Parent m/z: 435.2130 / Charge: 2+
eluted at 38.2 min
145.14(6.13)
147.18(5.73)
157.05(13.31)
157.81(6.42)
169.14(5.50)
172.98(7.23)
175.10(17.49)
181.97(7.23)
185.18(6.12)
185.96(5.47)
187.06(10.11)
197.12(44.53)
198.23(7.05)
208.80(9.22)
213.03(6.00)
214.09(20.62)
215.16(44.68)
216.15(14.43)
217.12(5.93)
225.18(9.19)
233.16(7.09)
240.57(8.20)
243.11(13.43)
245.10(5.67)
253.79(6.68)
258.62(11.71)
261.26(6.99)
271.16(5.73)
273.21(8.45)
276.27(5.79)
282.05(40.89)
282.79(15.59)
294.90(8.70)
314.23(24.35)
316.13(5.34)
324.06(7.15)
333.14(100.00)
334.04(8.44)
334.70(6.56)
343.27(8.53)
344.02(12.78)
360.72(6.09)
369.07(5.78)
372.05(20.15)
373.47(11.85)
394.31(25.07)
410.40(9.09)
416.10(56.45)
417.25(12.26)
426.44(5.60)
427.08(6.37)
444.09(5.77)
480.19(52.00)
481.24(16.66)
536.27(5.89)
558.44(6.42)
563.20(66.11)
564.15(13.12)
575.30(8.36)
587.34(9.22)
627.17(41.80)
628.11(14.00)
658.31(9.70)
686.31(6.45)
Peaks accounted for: y1 (175.10), y2 (276.27), y3 (333.14), y4 (480.19), y4^2 (240.57), y5 (627.17), y5^2 (314.23), b2 (243.11), y1-H2O (157.05), y3-NH3 (316.13), b2-H2O (225.18), a2 (215.16), y4 M+1 (481.24), y5 M+1 (628.11)
Peptide candidates:
  ELFM[Oxidation]GTR: 98%
PTMs: oxidation on M4 | Monoisotopic mass: 868.4113 Da | Mass error: +0.2 ppm | Explained intensity: 37% | Backbone bonds with an ion: 5 of 6 | Species: Filifactor alocis | Measured neutral mass: 868.411 Da | Residues the ladder does not order: E1-L2

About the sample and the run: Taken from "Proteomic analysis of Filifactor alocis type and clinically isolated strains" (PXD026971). Source organism: Filifactor alocis. Proteins were subjected to digestion with trypsin. MS2 spectra: HCD, acquired on Orbitrap Fusion. Fragments were measured at unit resolution, so match them within 0.5 m/z.